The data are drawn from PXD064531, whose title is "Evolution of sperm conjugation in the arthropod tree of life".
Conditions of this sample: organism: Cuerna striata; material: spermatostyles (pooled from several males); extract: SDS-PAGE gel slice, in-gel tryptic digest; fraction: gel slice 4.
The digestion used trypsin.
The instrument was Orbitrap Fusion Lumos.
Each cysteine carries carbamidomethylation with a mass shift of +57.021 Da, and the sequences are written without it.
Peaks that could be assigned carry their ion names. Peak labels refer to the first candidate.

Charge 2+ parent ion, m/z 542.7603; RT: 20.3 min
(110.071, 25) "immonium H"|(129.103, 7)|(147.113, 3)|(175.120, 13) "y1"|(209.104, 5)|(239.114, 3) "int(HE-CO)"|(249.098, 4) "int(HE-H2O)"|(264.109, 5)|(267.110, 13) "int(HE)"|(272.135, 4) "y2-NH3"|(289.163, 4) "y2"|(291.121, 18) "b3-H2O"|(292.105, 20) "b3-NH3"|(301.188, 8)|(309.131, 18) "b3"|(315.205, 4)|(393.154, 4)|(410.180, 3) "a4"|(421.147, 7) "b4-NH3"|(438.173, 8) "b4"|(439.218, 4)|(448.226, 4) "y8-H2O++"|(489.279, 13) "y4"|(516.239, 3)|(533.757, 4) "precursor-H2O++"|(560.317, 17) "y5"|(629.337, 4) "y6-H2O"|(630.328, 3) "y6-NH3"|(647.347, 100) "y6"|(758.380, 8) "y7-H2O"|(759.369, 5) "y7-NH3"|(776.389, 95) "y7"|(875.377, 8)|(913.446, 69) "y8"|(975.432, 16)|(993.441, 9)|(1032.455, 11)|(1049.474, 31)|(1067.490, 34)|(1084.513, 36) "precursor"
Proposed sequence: GNHESASINR
Chance of being right: 0.99
Precursor mass error: +0.3 ppm | Matched intensity: 77% | Cleavages seen: 7 of 9 | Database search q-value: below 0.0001 | Precursor neutral mass: 1083.506 Da | Residues whose order the peaks leave open: G1-N2, S7-I8